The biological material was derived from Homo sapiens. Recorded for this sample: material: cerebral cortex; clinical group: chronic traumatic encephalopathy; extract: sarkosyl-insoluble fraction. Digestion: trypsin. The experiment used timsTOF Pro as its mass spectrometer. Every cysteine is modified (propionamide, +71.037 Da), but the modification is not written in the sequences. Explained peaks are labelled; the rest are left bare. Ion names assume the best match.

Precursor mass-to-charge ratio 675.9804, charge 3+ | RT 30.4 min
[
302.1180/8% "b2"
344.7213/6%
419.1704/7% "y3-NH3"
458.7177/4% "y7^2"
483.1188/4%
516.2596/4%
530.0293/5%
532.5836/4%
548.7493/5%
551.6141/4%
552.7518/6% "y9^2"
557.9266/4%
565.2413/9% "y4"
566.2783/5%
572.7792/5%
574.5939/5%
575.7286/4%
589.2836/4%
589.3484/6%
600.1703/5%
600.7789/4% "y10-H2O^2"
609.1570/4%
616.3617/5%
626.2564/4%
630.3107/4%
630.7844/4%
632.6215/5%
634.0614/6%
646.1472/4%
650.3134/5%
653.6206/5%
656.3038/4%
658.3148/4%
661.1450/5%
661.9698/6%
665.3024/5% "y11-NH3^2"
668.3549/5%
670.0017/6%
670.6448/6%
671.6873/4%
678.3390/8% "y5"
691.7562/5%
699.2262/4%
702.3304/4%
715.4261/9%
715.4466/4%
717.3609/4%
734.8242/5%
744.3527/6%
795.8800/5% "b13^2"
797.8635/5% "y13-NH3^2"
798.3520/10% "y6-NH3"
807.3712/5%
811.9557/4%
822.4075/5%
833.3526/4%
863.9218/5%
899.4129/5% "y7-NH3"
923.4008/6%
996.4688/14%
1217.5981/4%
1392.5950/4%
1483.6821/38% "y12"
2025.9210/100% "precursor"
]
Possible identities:
- DWIQHQNTSTHIESCR, probability 90%
Modifications: only the fixed ones
Chemical formula: C84H128N28O29S
Monoisotopic mass: 2024.9123 Da
Backbone bonds with an ion: 7 of 15
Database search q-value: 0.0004
Protein's organism: Homo sapiens
Measured neutral mass: 2024.919 Da
Order taken from the database: D1-W2, I3-Q4, H5-N7, T8-S9, T10-H11, S14-R16